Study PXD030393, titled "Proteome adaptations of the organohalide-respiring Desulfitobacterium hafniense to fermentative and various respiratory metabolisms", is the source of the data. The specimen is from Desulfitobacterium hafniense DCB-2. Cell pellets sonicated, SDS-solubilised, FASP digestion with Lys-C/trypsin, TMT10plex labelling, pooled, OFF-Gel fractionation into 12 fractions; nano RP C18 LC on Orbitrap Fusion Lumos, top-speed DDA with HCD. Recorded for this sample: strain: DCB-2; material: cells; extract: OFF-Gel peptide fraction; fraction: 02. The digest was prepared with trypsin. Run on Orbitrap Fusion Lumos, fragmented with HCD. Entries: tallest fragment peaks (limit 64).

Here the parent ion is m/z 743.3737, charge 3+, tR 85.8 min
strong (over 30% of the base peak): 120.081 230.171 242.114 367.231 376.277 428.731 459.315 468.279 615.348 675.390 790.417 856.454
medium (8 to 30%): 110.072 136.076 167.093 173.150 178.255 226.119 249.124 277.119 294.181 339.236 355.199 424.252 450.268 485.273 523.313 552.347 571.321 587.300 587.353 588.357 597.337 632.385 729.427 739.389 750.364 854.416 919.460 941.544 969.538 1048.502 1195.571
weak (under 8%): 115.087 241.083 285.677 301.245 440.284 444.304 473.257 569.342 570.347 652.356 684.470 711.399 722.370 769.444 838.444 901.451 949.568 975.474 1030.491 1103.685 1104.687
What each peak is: y1 +K(tmt) = 376.277; y2 +M(ox) = 523.313; y3 +E = 652.356; y4 +S = 739.389; y5 +D = 854.416; b1 +(tmt)-H = 367.231; b2 +T = 468.279; b3 +F = 615.348; b5 +P(ox)Q = 856.454; b5 2+ = 428.731; b6 +I = 969.538; b6 2+ = 485.273; y2-CH4SO = 459.315; y3-CH4SO = 588.357; y4-CH4SO = 675.390; y5-CH4SO = 790.417; y6-CH4SO = 919.460; y7-CH4SO = 1048.502; y8-CH4SO = 1195.571; b2-H2O = 450.268; b3-H2O = 597.337; b5-H2O = 838.444; a1 = 339.236; a2 = 440.284; a3 = 587.353; a6 = 941.544; internal-P(ox)Q = 242.114; internal-TF = 249.124; internal-FE = 277.119; internal-P(ox)QI = 355.199; imm(H) = 110.072; imm(F) = 120.081; whole tag = 230.171
Putative peptide: (tmt)-HTFP(ox)QIFEEDSEM(ox)K(tmt)
Est. probability: 75%
Other candidates: none in contention
Neutral mass: 2227.099 Da